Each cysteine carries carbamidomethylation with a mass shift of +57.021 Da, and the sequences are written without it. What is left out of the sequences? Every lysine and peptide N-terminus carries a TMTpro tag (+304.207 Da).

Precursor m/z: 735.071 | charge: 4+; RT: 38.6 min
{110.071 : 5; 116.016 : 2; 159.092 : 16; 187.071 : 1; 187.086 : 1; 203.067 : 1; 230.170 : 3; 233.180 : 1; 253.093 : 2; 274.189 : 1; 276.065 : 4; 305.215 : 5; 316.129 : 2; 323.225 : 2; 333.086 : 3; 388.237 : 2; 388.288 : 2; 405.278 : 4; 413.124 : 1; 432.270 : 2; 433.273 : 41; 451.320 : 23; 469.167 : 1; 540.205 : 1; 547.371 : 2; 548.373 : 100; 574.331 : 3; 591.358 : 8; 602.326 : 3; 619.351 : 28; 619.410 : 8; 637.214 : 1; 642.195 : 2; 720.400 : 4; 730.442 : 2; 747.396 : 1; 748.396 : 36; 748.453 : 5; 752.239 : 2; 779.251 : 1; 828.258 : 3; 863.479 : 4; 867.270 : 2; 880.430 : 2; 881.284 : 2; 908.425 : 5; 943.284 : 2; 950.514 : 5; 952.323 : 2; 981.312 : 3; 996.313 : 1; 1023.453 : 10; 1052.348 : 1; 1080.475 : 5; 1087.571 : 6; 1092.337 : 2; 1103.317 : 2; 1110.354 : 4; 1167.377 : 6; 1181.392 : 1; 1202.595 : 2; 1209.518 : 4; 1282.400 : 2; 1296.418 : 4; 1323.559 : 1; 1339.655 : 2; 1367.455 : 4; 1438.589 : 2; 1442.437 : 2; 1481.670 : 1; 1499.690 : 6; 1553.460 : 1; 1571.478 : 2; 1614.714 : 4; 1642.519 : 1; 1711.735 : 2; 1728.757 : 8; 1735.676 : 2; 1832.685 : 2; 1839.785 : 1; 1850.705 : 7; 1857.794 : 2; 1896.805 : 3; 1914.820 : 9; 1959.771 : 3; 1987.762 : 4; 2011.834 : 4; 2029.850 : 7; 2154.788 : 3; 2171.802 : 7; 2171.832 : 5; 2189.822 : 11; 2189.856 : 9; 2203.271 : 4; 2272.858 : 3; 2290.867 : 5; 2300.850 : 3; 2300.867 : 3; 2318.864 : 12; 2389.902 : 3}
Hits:
#1 QWECDGENDCHDHSDEAPK | very high, 99%
Mods: only the fixed ones | Chemical formula: C108[13C]14H179N31[15N]4O45S2 | Explained intensity: 81% | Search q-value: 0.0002 | Protein match: Prolow-density lipoprotein receptor-related protein 1 (Lrp1, G3V928) | Position in protein: 2876-2894 | Taxon: Rattus norvegicus | Neutral mass: 2936.255 Da
Fragment ions:
- 451.320: y1 +K
- 548.373: y2 +P
- 619.410: y3 +A
- 748.453: y4 +E
- 863.479: y5 +D
- 950.514: y6 +S
- 1087.571: y7 +H
- 1202.595: y8 +D
- 1339.655: y9 +H
- 1499.690: y10 +C
- 1614.714: y11 +D
- 1728.757: y12 +N
- 1857.794: y13 +E
- 1914.820: y14 +G
- 2029.850: y15 +D
- 433.273: b1 +Q
- 619.351: b2 +W
- 748.396: b3 +E
- 908.425: b4 +C
- 1023.453: b5 +D
- 1080.475: b6 +G
- 1209.518: b7 +E
- 1323.559: b8 +N
- 1438.589: b9 +D
- 1735.676: b11 +CH
- 1850.705: b12 +D
- 1987.762: b13 +H
- 2189.822: b15 +SD
- 2318.864: b16 +E
- 2389.902: b17 +A
- 730.442: y4-H2O
- 1481.670: y10-H2O
- 1711.735: y12-NH3
- 1839.785: y13-H2O
- 1896.805: y14-H2O
- 2011.834: y15-H2O
- 602.326: b2-NH3
- 1832.685: b12-H2O
- 2171.802: b15-H2O
- 2300.850: b16-H2O
- 405.278: a1
- 591.358: a2
- 720.400: a3
- 880.430: a4
- 1959.771: a13
- 2290.867: a16
- 187.071: internal GE
- 203.067: internal SD
- 253.093: internal HD
- 276.065: internal CD
- 316.129: internal WE
- 333.086: internal CDG
- 413.124: internal DCH
- 469.167: internal HSDE
- 110.071: imm H
- 159.092: imm W
- 305.215: cleaved tag

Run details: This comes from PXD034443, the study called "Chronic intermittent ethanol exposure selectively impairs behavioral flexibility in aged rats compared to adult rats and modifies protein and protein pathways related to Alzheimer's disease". The origin of the sample is Rattus norvegicus. Recorded for this sample: material: hippocampus; time: young adult (8 weeks old at start); tmt mix: ethanol gavage and water gavage rats; fraction: 6. Digestion of the proteins employed trypsin. Spectrometer: Q Exactive HF.